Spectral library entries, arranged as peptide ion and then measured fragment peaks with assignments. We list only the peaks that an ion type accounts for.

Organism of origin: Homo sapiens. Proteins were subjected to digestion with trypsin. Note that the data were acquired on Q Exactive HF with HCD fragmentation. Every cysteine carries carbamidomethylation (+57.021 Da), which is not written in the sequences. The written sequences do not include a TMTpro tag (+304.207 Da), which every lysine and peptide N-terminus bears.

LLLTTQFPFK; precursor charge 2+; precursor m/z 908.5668
101.072 0.034 "imm Q"
120.081 0.038 "imm F"
230.114 0.030 "internal TQ"
305.215 0.312 "cleaved tag"
390.304 0.264 "a1"
418.299 0.768 "b1"
451.320 0.506 "y1"
503.387 0.045 "a2"
531.383 0.588 "b2"
598.390 0.088 "y2"
616.472 0.048 "a3"
644.468 0.371 "b3"
695.442 1.000 "y3"
727.503 0.043 "b4-H2O"
745.515 0.182 "b4"
828.553 0.108 "b5-H2O"
842.511 0.229 "y4"
846.563 0.074 "b5"
900.060 0.042 "precursor-NH3(2+)"
953.552 0.037 "y5-NH3"
956.608 0.059 "b6-H2O"
970.569 0.046 "y5"
974.622 0.174 "b6"
975.626 0.209 "b6 M+1"
1071.615 0.054 "y6"
1093.701 0.042 "a7"
1121.691 0.127 "b7"
1172.663 0.060 "y7"
P(correct): 99%

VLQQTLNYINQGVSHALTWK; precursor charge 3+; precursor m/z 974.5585
110.072 0.359 "imm H"
136.076 0.222 "imm Y"
197.103 0.081 "internal SH-CO"
209.104 0.134 "internal HA"
225.098 0.135 "internal SH"
228.134 0.096 "internal LN"
243.109 0.130 "internal NQ"
296.136 0.159 "internal SHA"
300.131 0.110 "internal NQG"
305.214 0.264 "cleaved tag"
329.182 0.066 "internal TLN"
376.288 0.284 "a1"
404.283 0.792 "b1"
451.321 1.000 "y1"
517.368 0.417 "b2"
530.318 0.078 "y6(2+)"
530.819 0.078 "y6(2+) M+1"
637.400 0.653 "y2"
645.427 0.450 "b3"
738.448 0.779 "y3"
773.491 0.301 "b4"
851.533 0.627 "y4"
856.525 0.099 "b5-H2O"
874.533 0.343 "b5"
922.571 0.515 "y5"
987.626 0.238 "b6"
992.043 0.104 "b15-NH3(2+)"
1059.630 0.185 "y6"
1101.662 0.337 "b7"
1134.630 0.091 "b18-NH3(2+)"
1146.661 0.278 "y7"
1264.722 0.244 "b8"
1302.754 0.147 "y9"
1303.752 0.158 "y9 M+1"
1377.809 0.171 "b9"
1378.810 0.188 "b9 M+1"
1544.852 0.124 "y11"
P(correct): 99%

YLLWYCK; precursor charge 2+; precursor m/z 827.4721
136.076 0.070 "imm Y"
159.092 0.069 "imm W"
305.215 0.580 "cleaved tag"
440.284 0.371 "a1"
451.321 0.898 "y1"
468.279 0.991 "b1"
553.364 0.107 "a2"
581.363 0.977 "b2"
611.352 0.544 "y2"
694.448 1.000 "b3"
774.416 0.620 "y3"
852.532 0.163 "a4"
880.528 0.355 "b4"
960.495 0.507 "y4"
1043.595 0.174 "b5"
P(correct): 99%

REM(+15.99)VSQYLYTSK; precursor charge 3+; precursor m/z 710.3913
136.076 0.817 "imm Y"
305.215 0.148 "cleaved tag"
451.321 0.519 "y1"
526.281 0.298 "b6(2+)"
538.354 0.865 "y2"
607.813 0.477 "b7(2+)"
639.401 1.000 "y3"
664.354 0.248 "b8(2+)"
689.059 0.396 "precursor-CH4SO(3+)"
745.884 0.070 "b9(2+)"
802.465 0.778 "y4"
915.549 0.216 "y5"
987.550 0.206 "b6-CH4SO"
1051.557 0.116 "b6"
1078.612 0.099 "y6"
1150.624 0.207 "b7-CH4SO"
1186.627 0.079 "a7"
1214.625 0.083 "b7"
1263.708 0.167 "b8-CH4SO"
1426.768 0.082 "b9-CH4SO"
P(correct): 99%